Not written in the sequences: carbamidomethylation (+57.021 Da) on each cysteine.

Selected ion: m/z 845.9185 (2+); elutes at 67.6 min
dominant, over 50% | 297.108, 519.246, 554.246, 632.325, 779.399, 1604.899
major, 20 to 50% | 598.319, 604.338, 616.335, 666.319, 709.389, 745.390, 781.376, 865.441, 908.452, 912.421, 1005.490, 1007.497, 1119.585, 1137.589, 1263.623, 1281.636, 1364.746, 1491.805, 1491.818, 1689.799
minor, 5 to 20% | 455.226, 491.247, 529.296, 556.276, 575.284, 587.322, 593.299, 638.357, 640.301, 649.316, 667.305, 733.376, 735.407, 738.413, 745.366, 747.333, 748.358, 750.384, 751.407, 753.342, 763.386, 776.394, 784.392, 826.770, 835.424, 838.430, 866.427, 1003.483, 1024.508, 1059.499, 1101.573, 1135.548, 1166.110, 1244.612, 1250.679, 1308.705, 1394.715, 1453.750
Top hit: LEEFIFSGTISGIYD
Est. probability: 0.99
Mods: none | Calculated monoisotopic mass: 1689.8138 Da | Cleavages seen: 8 of 14 | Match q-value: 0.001 | Order not fixed by the main ion series: L1-F4, G8-T9, S11-G12, Y14-D15
Fragment matches: 297.108 y2, 554.246 y5, 912.421 y9, 1059.499 y10, 519.246 b4, 632.325 b5, 779.399 b6, 866.427 b7, 1024.508 b9, 1137.589 b10, 1281.636 b12, 1394.715 b13, 649.316 y6-H2O, 1119.585 b10-H2O, 1263.623 b12-H2O, 491.247 a4, 604.338 a5, 751.407 a6, 838.430 a7

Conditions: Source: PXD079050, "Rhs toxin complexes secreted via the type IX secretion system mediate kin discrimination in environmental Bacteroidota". Species of origin: Chryseobacterium nematophagum. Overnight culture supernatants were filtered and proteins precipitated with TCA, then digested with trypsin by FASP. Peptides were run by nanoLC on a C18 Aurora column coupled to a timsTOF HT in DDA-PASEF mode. Conditions of this sample: material: culture supernatant (secreted proteins); genotype: wild type; time: overnight culture; extract: TCA precipitation. The proteins had been digested by trypsin. MS used: timsTOF HT.